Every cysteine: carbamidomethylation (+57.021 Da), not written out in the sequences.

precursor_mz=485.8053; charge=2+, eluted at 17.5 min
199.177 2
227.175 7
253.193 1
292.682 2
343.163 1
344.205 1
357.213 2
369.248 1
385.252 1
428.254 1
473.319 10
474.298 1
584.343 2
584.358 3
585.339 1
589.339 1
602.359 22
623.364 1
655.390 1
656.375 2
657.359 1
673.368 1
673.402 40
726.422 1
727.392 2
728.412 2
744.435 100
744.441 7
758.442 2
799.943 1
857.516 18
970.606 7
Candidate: LLAAEAVKR
Confidence: 0.99
Next best: n/a
Formula: C43H79N13O12 | Theoretical neutral mass: 969.5971 Da | Share of listed intensity explained: 89% | Backbone bonds with an ion: 5 of 8 | Organism: Caulobacter vibrioides | Order taken from the database: A6-R9
Fragment assignments:
473.319  y4
602.359  y5 +E
673.402  y6 +A
744.435  y7 +A
857.516  y8 +L
227.175  b2 +LL
369.248  b4 +AA
385.252  y3-NH3
584.358  y5-H2O
585.339  y5-NH3
292.682  y5-H2O^2
655.390  y6-H2O
656.375  y6-NH3
726.422  y7-H2O
199.177  a2
970.606  prec
343.163  int AAEA

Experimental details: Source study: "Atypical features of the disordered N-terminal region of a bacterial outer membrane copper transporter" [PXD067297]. Sampled organism(s): Caulobacter vibrioides NA1000. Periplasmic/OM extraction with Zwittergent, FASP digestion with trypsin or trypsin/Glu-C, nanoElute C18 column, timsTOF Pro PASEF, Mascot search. Experimental condition: strain: NA1000; medium: PYE. Proteolysis: trypsin. The data come from timsTOF Pro.